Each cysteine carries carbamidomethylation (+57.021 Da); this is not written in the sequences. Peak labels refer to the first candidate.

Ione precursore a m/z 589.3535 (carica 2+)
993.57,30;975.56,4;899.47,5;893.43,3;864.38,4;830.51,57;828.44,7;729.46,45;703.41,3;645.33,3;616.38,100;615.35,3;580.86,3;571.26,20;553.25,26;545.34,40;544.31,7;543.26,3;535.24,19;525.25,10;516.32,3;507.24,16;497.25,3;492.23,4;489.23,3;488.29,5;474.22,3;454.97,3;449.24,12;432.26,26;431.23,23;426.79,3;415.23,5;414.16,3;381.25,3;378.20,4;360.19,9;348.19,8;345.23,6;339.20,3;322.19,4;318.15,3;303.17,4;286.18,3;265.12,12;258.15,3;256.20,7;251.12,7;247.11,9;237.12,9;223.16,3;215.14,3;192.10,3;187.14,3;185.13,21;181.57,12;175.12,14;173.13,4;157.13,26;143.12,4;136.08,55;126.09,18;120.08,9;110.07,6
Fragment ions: y1 +R at 175.12, y2 +K[Acetyl] at 345.23, y3 +S at 432.26, y4 +I at 545.34, y5 +A at 616.38, y6 +I at 729.46, y7 +T at 830.51, y8 +Y at 993.57, b2 +AL at 185.13, b3 +Y at 348.19, b4 +T at 449.24, y3-NH3 at 415.23, y8-H2O at 975.56, y8-H2O 2+ at 488.29, b4-H2O at 431.23, b5-H2O at 544.31, b6-H2O at 615.35, a2 at 157.13, TI-CO internal at 187.14, TI internal at 215.14, YT-CO internal at 237.12, YT-H2O internal at 247.11, SK[Acetyl] internal at 258.15, YT internal at 265.12, TIA internal at 286.18, LYT-H2O internal at 360.19, LYT internal at 378.20, immonium K(ac)-NH3 at 126.09, immonium Y at 136.08, immonium K(ac) at 143.12
Best candidate: ALYTIAISK[Acetyl]R
Confidence: near certain
Mods: acetylation on K9
Chemical formula: C54H92N14O15
Error: +4.9 ppm
Bonds covered: 8 of 9
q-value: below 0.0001
Neutral mass: 1176.692 Da

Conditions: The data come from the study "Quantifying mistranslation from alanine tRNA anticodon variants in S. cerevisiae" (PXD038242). Organism(s): Saccharomyces cerevisiae. Conditions of this sample: material: cells; medium: medium lacking leucine and uracil. The peptides come from proteins digested with trypsin. Fragment spectra were generated by HCD and measured on Orbitrap Eclipse.